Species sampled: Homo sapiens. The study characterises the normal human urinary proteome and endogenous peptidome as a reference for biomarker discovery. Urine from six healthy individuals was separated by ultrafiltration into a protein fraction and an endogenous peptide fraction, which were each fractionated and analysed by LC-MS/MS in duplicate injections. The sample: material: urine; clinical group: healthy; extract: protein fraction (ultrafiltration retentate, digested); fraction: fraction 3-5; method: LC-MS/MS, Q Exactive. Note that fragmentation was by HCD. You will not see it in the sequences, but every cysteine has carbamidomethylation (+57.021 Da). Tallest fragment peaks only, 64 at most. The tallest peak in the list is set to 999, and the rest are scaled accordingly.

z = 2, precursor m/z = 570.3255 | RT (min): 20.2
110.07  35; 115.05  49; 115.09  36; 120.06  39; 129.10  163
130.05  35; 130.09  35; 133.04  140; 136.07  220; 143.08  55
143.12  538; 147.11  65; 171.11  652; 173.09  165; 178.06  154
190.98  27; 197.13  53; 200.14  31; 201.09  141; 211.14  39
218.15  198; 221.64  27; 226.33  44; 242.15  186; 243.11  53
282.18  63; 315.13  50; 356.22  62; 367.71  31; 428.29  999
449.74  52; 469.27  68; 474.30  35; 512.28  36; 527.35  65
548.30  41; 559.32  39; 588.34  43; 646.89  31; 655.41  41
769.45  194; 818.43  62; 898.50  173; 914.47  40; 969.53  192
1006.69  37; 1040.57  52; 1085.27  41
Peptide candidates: {"VAAENQVPLAK": "very strong"}
Chemical formula: C50H86N14O16; Calculated mass: 1138.6346 Da; Intensity explained: 76%; Order not shown by the fragments: P8-L9
Peaks accounted for: 115.09 internal AA-CO, 129.10 y1-H2O, 130.09 y1-NH3, 143.08 internal AA, 143.12 a2, 147.11 y1, 171.11 b2, 173.09 internal AE-CO, 197.13 internal VP, 200.14 y2-H2O, 201.09 internal AE, 211.14 internal PL, 218.15 y2, 242.15 b3, 243.11 internal NQ, 282.18 internal PLA, 315.13 internal AEN, 428.29 y4, 512.28 y10-NH3^2+, 527.35 y5, 655.41 y6, 769.45 y7, 898.50 y8, 969.53 y9, 1040.57 y10